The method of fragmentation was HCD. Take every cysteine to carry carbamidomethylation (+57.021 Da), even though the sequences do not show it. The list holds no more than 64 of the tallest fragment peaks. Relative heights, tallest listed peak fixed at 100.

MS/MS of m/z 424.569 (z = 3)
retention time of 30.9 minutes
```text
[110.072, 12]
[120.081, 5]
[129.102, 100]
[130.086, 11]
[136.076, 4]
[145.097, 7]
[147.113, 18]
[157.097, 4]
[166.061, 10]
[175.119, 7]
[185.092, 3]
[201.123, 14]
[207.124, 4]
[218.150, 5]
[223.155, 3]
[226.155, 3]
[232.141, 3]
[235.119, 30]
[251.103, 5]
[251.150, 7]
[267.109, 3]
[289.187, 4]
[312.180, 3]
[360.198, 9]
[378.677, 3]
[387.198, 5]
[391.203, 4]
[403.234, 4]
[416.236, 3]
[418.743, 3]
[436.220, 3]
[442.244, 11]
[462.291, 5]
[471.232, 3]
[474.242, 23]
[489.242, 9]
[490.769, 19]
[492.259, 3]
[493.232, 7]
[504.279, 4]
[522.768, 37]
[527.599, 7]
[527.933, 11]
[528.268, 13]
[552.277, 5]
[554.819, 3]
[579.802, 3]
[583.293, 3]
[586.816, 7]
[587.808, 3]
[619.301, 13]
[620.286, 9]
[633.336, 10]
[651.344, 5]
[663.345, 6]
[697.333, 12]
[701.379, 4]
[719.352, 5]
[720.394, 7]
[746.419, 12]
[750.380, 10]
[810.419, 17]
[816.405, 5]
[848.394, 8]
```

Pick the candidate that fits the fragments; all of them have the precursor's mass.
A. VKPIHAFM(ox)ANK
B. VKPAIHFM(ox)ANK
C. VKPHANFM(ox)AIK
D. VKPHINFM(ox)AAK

(D)
Counting the matched b and y ions gives 5 for A, 4 for B, 7 for C and 13 for D.

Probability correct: 0.99
Peaks accounted for: 110.072 imm(H), 120.081 imm(F), 129.102 y1-H2O, 130.086 y1-NH3, 145.097 y3 2+, 147.113 y1, 201.123 y2-NH3, 218.150 y2, 289.187 y3, 403.234 p-CH4SO 3+, 418.743 b7 2+, 436.220 y4, 442.244 y8-CH4SO 2+, 474.242 y8 2+, 490.769 y9-CH4SO 2+, 492.259 b8 2+, 522.768 y9 2+, 554.819 y10-CH4SO 2+, 583.293 y5, 586.816 y10 2+, 633.336 y6-CH4SO, 697.333 y6, 746.419 y7-CH4SO, 810.419 y7